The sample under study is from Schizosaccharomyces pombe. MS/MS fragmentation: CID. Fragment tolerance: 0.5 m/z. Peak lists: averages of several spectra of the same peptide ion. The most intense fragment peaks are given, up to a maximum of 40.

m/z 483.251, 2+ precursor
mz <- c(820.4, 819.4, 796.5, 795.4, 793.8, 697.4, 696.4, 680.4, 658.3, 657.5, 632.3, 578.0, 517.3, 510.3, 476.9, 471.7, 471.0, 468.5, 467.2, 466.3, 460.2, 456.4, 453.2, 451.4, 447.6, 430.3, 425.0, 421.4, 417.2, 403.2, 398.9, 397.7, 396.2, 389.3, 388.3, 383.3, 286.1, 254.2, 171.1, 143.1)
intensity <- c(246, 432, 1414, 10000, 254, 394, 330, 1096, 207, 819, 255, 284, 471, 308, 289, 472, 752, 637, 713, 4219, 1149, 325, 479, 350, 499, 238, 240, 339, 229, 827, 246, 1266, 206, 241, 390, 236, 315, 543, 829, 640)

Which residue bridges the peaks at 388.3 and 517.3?
The difference is 129.0, which corresponds to glutamate (E), residue mass 129.0.

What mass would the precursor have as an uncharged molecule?
964.487 Da, which is the difference m/z − 1.00728 multiplied by 2.

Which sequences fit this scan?
AVDYEGAIK
Confidence in the match: 99%
Could also be: -

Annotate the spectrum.
143.1 a2, 171.1 b2, 286.1 b3, 388.3 y4, 517.3 y5, 680.4 y6, 795.4 y7, 796.5 y7 M+1, 819.4 b8, 820.4 b8 M+1

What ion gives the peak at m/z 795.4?
m/z 795.4 corresponds to y7, i.e. the last 7 residues (DYEGAIK), charge 1+.

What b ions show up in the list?
b2, b3 and b8.

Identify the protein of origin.
UPF0659 protein C216.03 (SPBC216.03, Q9Y7K0), residues 90 to 98.

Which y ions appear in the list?
y4, y5, y6 and y7.